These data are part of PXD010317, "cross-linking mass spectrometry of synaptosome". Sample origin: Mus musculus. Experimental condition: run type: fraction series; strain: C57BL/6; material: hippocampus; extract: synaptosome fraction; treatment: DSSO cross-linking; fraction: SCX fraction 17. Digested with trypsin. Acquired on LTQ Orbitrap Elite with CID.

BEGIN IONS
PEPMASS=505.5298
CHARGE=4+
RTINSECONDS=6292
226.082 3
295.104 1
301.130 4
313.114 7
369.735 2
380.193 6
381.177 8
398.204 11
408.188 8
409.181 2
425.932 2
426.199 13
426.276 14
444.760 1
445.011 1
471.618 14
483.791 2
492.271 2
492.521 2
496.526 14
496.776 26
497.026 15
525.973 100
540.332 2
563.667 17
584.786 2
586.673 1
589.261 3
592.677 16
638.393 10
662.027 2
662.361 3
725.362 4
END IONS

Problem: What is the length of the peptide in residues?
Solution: 17 residues.

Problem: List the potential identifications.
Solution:
  ENSLYHPVLDIPQIRPK (prob. 99%)

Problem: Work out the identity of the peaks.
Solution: b(2)-18 = 226.082; int(YH) = 301.130; b(3)-18 = 313.114; y(6)^2 = 369.735; y(11)^3 = 425.932; b(4)-18 = 426.199; y(7)^2 = 426.276; y(15)^4 = 444.760; y(15)^4+i = 445.011; y(12)^3 = 471.618; y(8)^2 = 483.791; y(13)^3 = 525.973; y(9)^2 = 540.332; y(14)^3 = 563.667; b(10)^2 = 584.786; b(5)-18 = 589.261; y(15)^3 = 592.677; y(11)^2 = 638.393